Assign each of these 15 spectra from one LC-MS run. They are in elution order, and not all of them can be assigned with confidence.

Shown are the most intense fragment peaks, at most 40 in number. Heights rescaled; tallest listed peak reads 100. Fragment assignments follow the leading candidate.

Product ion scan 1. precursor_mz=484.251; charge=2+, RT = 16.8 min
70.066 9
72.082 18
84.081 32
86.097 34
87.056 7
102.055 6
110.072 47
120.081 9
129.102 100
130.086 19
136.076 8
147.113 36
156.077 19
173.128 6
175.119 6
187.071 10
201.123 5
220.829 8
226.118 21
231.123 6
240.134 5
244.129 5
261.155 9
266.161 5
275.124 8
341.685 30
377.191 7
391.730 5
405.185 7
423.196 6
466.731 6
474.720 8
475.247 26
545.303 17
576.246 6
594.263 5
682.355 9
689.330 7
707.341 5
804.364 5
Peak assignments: y1 +K at 147.113 | y2 +N at 261.155 | y6 at 545.303 | y7 +H at 682.355 | y7^2 at 341.685 | b2 +EG at 187.071 | b4 +VH at 423.196 | b7 +GGG at 594.263 | b8 +L at 707.341 | y1-H2O at 129.102 | y1-NH3 at 130.086 | y2-NH3 at 244.129 | b4-H2O at 405.185 | b7-H2O at 576.246 | b8-H2O at 689.330 | b9-NH3 at 804.364 | a1 at 102.055 | precursor-H2O^2 at 475.247 | immonium V at 72.082 | immonium K-NH3 at 84.081 | immonium L/I at 86.097 | immonium N at 87.056 | immonium H at 110.072
Likeliest peptide: EGVHGGGLNK
Match confidence: high
Other possibilities: none close
Mods: none | Matched intensity: 76% | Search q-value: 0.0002 | Species: Homo sapiens

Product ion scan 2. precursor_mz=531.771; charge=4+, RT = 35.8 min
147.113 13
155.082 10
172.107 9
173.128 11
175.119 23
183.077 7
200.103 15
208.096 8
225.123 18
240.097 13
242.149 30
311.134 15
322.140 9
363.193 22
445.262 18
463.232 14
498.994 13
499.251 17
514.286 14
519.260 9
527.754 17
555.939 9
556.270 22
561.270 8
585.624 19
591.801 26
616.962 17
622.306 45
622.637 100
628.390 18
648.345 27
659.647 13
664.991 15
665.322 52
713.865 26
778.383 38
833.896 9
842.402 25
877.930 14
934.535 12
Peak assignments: y1 +R at 175.119 | y5^2 at 363.193 | y7^2 +AE at 463.232 | y8^2 +E at 527.754 | y9^2 +K at 591.801 | y10^2 +L at 648.345 | y11^2 +M at 713.865 | y12^2 +E at 778.383 | y12^3 at 519.260 | y14^2 +AQ at 877.930 | y14^3 at 585.624 | b2 +LQ at 242.149 | y13-NH3^2 at 833.896 | b2-NH3 at 225.123
Likeliest peptide: LQQAQEMLKEAEERHQR
Match confidence: high
Other possibilities: none close
Mods: none | Matched intensity: 37% | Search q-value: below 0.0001 | Species: Homo sapiens

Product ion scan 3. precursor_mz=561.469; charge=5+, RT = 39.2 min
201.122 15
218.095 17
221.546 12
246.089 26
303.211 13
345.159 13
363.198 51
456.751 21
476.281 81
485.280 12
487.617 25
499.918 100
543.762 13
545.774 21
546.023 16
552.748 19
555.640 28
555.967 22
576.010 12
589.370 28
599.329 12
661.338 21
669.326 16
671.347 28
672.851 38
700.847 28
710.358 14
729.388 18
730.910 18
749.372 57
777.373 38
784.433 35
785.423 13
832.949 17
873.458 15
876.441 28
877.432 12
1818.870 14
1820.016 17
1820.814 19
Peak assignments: y3 +TSR at 363.198 | y4 +L at 476.281 | y5 +I at 589.370
Likeliest peptide: M[Oxidation]M[Oxidation]NGGHYTYSENRVEKDGLILTSR
Match confidence: low
Other possibilities: none close

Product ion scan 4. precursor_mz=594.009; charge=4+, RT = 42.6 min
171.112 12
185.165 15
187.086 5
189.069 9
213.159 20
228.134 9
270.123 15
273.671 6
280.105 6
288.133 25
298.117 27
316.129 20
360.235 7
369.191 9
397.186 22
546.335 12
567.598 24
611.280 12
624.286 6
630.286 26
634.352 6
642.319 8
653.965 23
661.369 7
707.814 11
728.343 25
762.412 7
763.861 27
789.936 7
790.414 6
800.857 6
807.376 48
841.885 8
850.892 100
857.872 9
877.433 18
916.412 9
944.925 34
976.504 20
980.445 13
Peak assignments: y11^2 at 707.814 | y12^2 +W at 800.857 | y13^2 +N at 857.872
Likeliest peptide: MDDPTVNWSNERYEECKEK
Match confidence: low
Other possibilities: none close

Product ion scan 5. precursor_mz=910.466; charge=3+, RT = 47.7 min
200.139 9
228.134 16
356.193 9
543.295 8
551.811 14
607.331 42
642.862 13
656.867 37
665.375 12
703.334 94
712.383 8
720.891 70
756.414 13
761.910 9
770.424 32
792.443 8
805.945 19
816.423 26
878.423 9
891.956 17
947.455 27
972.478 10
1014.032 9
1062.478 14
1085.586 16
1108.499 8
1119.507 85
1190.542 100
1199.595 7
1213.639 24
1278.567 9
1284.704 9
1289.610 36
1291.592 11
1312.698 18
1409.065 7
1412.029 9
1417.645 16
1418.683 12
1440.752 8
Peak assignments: y6 at 703.334 | y7 +L at 816.423 | y8 +M at 947.455 | y9 +D at 1062.478 | y10 +G at 1119.507 | y11 +A at 1190.542 | y12 +V at 1289.610 | b10 at 1085.586 | b10^2 at 543.295 | b11 +Q at 1213.639 | b11^2 at 607.331 | b12 +V at 1312.698 | b12^2 at 656.867 | b13 +Q at 1440.752 | b13^2 at 720.891 | b14^2 +V at 770.424 | b15^2 +A at 805.945 | b17^2 +GD at 891.956 | b19^2 +ML at 1014.032 | y17-NH3^2 at 878.423 | y19-NH3^2 at 972.478 | b13-NH3^2 at 712.383 | b14-NH3^2 at 761.910 | internal QV-CO at 200.139 | internal QV at 228.134 | internal QVQ at 356.193
Likeliest peptide: IKEIRESTGAQVQVAGDMLPNSTER
Match confidence: fairly high
Other possibilities: none close
Mods: none | Matched intensity: 84% | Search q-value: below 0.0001

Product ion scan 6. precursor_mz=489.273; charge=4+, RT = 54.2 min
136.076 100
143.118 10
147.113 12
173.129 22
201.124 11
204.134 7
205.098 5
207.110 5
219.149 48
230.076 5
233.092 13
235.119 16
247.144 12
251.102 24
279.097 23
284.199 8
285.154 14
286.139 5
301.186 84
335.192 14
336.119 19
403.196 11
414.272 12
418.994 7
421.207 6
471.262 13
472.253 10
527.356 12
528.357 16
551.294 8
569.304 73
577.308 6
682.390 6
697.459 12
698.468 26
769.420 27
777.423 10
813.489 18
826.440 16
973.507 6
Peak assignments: y1 +K at 147.113 | y3 +ST at 335.192 | y4 +H at 472.253 | y5 +P at 569.304 | y5^2 at 285.154 | y6 +I at 682.390 | y7 +S at 769.420 | b2 +VF at 247.144 | y5-H2O at 551.294 | b10-NH3^2 at 471.262 | a2 at 219.149 | internal DGG at 230.076 | internal AVD at 286.139
Likeliest peptide: VFGALKGAVDGGLSIPHSTK
Match confidence: fairly high
Other possibilities: none close
Mods: none | Matched intensity: 33% | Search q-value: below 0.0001 | Species: Homo sapiens
Probable second peptide in the scan: YDGIILPGK (2+), giving y2 at 204.134 | b2 at 279.097 | y3 at 301.186 | b3 at 336.119 | y4 at 414.272 | y5 at 527.356 | y7 at 697.459

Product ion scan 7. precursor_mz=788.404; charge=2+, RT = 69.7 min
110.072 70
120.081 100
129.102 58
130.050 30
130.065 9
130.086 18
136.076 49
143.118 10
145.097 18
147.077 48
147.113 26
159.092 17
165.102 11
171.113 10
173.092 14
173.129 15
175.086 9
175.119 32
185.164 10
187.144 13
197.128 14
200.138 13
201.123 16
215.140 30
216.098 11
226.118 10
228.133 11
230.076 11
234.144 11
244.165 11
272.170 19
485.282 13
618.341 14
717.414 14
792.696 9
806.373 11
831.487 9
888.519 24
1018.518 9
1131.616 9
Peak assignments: y1 +K at 147.113 | y2 +S at 234.144 | y8 at 831.487 | y9 +G at 888.519 | y1-H2O at 129.102 | y1-NH3 at 130.086 | a2 at 215.140
Likeliest peptide: EINDCIGGTVLNISK
Match confidence: fairly high
Other possibilities: none close
Mods: none | Matched intensity: 21% | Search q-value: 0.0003 | Species: Homo sapiens

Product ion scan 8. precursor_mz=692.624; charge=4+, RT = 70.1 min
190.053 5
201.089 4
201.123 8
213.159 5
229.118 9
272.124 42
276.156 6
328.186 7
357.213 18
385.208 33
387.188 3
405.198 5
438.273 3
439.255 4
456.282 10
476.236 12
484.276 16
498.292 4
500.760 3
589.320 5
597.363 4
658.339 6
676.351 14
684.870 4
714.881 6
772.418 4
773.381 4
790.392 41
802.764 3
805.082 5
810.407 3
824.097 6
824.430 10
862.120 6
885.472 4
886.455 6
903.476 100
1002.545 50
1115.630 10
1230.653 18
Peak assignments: y12^2 at 658.339 | y13^2 +L at 714.881 | y22^3 at 805.082 | y23^3 +G at 824.097 | y23^3 isotope at 824.430
Likeliest peptide: ALLGPALKDAM[Oxidation]LELNASNDRGIDVVR
Match confidence: low
Other possibilities: none close

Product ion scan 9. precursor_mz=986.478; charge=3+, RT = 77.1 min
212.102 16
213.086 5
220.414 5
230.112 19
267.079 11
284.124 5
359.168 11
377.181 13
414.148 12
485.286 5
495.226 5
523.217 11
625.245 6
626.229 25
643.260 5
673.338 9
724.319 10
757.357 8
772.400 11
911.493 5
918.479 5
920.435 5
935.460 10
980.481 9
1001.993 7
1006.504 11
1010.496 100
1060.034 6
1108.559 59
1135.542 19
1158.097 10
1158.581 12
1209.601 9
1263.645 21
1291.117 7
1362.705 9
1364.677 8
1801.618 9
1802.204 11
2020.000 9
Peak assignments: y6 at 673.338 | y7 +V at 772.400 | y8 +Y at 935.460 | y9 +A at 1006.504 | y10 +E at 1135.542 | y11 +K at 1263.645 | y12 +V at 1362.705 | y18 at 2020.000 | y18^2 at 1010.496 | y19^2 +V at 1060.034 | y20^2 +P at 1108.559 | y21^2 +V at 1158.097 | y22^2 +C at 1209.601 | y23^2 +Y at 1291.117 | y24^2 +F at 1364.677 | b2 +QT at 230.112 | b3 +F at 377.181 | b5 +YC at 643.260 | y18-NH3^2 at 1001.993 | b2-H2O at 212.102 | b2-NH3 at 213.086 | b3-H2O at 359.168 | b4-NH3 at 523.217 | b5-H2O at 625.245 | b5-NH3 at 626.229 | b6-H2O at 724.319 | b8-H2O at 920.435 | precursor-H2O^3 at 980.481 | internal YC at 267.079 | internal PGE at 284.124 | internal FYC at 414.148
Likeliest peptide: QTFYCVPVPGESTWVKEAYVNANQAR
Match confidence: high
Other possibilities: none close
Mods: none | Matched intensity: 88% | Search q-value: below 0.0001 | Species: Homo sapiens

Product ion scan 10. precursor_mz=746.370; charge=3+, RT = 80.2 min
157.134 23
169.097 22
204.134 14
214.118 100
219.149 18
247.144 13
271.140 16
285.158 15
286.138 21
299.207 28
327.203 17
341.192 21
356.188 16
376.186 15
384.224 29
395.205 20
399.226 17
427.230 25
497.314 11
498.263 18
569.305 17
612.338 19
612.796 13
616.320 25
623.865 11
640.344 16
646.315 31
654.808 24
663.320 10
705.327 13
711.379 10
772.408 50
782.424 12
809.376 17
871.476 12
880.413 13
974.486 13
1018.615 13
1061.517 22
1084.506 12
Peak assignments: y6 at 646.315 | y7 +Y at 809.376 | y8 +A at 880.413 | y10 +GF at 1084.506 | b3 +AAA at 214.118 | b4 +A at 285.158 | b5 +A at 356.188 | b6 +A at 427.230 | b7 +A at 498.263 | b8 +A at 569.305 | b9 +A at 640.344 | b10 +A at 711.379 | b11 +A at 782.424 | y12-H2O^2 at 612.796
Likeliest peptide: AAAAAAAAAAAAAAASGFAYPGTSER
Match confidence: high
Other possibilities: none close
Mods: none | Matched intensity: 39% | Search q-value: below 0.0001 | Species: Homo sapiens

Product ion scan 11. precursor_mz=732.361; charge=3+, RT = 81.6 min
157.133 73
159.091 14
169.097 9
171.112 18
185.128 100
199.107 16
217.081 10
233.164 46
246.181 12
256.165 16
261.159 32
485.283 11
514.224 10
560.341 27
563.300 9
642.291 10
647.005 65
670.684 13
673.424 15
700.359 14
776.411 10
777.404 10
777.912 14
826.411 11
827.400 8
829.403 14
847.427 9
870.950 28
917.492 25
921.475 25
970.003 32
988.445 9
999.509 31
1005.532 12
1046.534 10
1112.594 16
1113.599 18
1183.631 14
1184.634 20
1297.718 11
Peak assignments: y2 +VK at 246.181 | y5 +SNL at 560.341 | y6 +I at 673.424 | y8 +DE at 917.492 | y9 +E at 1046.534 | b2 +FI at 261.159 | a2 at 233.164
Likeliest peptide: FIIGSVSEDNSEDEISNLVK
Match confidence: fairly high
Other possibilities: none close
Mods: none | Matched intensity: 20% | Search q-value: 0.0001 | Species: Homo sapiens

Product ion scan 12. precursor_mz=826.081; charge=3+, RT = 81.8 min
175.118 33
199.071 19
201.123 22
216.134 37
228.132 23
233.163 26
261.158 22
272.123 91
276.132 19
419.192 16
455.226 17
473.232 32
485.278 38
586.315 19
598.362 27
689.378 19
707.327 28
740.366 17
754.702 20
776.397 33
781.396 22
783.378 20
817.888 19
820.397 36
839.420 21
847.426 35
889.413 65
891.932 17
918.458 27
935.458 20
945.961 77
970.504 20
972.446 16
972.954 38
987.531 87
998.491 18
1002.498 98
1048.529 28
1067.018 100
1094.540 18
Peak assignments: y1 +R at 175.118 | y6 at 707.327 | y15^2 at 889.413 | y16^2 +L at 945.961 | y17^2 +I at 1002.498 | y18^2 +E at 1067.018 | b5 at 473.232 | b6 +I at 586.315 | b5-H2O at 455.226 | precursor-NH3^3 at 820.397
Likeliest peptide: GASKEILSEVERNLQDAMQVCR
Match confidence: fairly high
Other possibilities: none close
Mods: none | Matched intensity: 38% | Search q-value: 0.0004 | Species: Homo sapiens

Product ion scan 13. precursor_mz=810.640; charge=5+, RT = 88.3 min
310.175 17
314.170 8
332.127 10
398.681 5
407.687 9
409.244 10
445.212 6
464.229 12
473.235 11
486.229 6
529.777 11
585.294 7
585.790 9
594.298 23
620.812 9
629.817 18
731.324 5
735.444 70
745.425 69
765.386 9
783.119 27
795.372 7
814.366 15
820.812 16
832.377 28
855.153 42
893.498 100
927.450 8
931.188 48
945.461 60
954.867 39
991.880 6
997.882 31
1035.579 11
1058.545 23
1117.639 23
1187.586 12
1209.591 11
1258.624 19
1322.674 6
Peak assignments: y2 +YK at 310.175 | y3 +V at 409.244 | y12^2 at 735.444 | y19^2 at 1117.639 | y19^3 at 745.425 | y20^3 +L at 783.119 | y21^3 +I at 820.812 | y22^3 +C at 855.153 | y23^3 +D at 893.498 | y24^3 +L at 931.188 | y25^3 +A at 954.867 | y26^3 +E at 997.882 | y27^3 +L at 1035.579 | b5 at 486.229 | b8 +SGT at 731.324 | b9 +T at 832.377 | b10 +L at 945.461 | b10^2 at 473.235 | b11 +L at 1058.545 | b11^2 at 529.777 | b12 +E at 1187.586 | b12^2 at 594.298 | b13 +A at 1258.624 | b13^2 at 629.817 | b16^2 +LDC at 795.372 | b9-H2O at 814.366 | b9-H2O^2 at 407.687 | b10-H2O at 927.450 | b10-H2O^2 at 464.229 | b12-H2O^2 at 585.294 | b12-NH3^2 at 585.790 | b13-H2O^2 at 620.812 | internal LEA at 314.170 | internal LDC at 332.127 | internal LDCI at 445.212
Likeliest peptide: KDGNASGTTLLEALDCILPPTRPTDKPLRLPLQDVYK
Match confidence: fairly high
Other possibilities: none close
Mods: none | Matched intensity: 96% | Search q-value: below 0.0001

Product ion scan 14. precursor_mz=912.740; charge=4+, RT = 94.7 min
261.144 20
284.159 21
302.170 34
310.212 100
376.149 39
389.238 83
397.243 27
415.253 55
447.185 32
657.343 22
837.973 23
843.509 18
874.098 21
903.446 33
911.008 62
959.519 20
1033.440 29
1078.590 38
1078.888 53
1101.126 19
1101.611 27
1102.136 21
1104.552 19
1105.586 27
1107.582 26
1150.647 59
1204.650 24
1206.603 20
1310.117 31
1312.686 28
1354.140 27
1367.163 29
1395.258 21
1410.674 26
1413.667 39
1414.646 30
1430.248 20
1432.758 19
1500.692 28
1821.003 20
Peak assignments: y2 +LE at 261.144 | y3 +K at 389.238 | y7 at 843.509 | y16 at 1821.003 | y16^2 at 911.008 | y20^2 at 1101.126 | y31^3 at 1107.582 | b4 at 415.253 | b3-H2O at 310.212 | b4-H2O at 397.243 | internal TIS-H2O at 284.159 | internal TIS at 302.170 | internal PDY at 376.149 | internal PDYA at 447.185
Likeliest peptide: LTISPDYAYGATGHPGIIPPHATLVFDVELLKLE
Match confidence: low
Other possibilities: none close

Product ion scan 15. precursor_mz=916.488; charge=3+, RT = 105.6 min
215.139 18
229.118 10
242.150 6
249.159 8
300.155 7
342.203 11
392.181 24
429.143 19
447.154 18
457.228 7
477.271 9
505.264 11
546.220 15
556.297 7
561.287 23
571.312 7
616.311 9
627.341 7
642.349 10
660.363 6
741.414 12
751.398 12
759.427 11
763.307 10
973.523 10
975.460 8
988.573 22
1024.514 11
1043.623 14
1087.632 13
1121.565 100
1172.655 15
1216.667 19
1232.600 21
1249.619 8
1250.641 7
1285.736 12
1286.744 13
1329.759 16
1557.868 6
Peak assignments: y6 at 751.398 | y9 +GCI at 1024.514 | y10 +P at 1121.565 | y10^2 at 561.287 | y11 +Q at 1249.619 | b2 +TI at 215.139 | b7 at 660.363 | b8 +V at 759.427 | b10 +VD at 973.523 | y11-NH3 at 1232.600 | y11-H2O^2 at 616.311 | b6-H2O at 571.312 | b7-H2O at 642.349 | b8-H2O at 741.414 | internal DL at 229.118 | internal IQ at 242.150 | internal IDA at 300.155 | internal DLI at 342.203 | internal YDL at 392.181 | internal DLID at 457.228
Likeliest peptide: TISSSLAVVDLIDAIQPGCINYDLVK
Match confidence: fairly high
Other possibilities: none close
Mods: none | Matched intensity: 56% | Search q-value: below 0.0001 | Species: Homo sapiens

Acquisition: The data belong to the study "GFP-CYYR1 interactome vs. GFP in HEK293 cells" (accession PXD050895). Species sampled: Homo sapiens. Experimental condition: strain: HEK293; material: cell lysate; extract: GFP-Trap affinity pull-down. Protein cleavage by trypsin. The peptide ions were fragmented by HCD; the mass spectrometer was Q Exactive HF-X.